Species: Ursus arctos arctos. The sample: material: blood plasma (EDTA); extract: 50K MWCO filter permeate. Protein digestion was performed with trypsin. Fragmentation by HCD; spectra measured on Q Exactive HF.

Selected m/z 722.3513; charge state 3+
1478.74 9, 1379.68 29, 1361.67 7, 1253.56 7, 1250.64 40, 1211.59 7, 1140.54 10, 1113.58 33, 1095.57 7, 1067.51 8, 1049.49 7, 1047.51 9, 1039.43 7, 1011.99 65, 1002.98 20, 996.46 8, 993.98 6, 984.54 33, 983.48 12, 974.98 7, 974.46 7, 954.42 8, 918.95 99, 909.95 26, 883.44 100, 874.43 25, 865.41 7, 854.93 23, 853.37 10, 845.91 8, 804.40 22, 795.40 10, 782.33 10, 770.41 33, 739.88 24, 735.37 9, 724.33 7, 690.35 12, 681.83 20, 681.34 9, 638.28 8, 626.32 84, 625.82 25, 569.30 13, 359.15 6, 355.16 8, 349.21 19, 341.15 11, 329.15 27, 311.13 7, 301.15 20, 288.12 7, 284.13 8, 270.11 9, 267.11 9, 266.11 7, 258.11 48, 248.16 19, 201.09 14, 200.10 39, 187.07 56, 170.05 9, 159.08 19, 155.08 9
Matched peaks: no assignments
Ranking: no reliable match